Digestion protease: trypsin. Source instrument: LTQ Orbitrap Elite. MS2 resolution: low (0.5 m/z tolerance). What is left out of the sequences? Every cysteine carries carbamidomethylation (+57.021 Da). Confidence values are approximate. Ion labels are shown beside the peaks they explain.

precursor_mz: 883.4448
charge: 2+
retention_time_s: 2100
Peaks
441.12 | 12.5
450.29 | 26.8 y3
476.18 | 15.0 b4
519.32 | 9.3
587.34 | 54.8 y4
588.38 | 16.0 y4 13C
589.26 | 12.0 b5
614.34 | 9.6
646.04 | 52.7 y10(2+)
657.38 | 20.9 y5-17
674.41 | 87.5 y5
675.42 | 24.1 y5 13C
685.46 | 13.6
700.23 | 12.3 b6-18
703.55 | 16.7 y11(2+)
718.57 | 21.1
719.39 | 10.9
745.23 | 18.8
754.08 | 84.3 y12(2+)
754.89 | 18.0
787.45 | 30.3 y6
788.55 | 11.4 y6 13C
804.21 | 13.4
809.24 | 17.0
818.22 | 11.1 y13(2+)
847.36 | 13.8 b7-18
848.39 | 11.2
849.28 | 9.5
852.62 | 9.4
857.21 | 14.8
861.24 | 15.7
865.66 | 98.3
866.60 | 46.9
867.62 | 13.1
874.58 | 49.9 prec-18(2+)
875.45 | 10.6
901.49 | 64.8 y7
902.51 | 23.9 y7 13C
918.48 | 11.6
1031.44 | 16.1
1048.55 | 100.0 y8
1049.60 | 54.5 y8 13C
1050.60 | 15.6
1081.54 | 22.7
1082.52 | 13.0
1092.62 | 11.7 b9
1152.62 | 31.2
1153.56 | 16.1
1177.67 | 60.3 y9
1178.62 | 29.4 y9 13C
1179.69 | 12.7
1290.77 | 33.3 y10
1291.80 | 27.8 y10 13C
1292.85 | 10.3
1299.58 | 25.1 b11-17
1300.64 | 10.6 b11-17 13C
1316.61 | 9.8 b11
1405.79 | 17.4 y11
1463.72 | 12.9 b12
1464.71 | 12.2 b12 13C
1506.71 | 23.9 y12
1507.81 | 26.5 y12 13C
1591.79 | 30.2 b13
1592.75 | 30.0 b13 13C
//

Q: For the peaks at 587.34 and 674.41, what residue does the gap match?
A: A gap of 87.07 fits serine (S), residue mass 87.03.

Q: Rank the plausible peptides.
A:
1. MQTDLEFNLSHFKR	very likely

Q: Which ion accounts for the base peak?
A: At m/z 1048.55 the ion is y8, which denotes the last 8 residues (FNLSHFKR), charge 1+.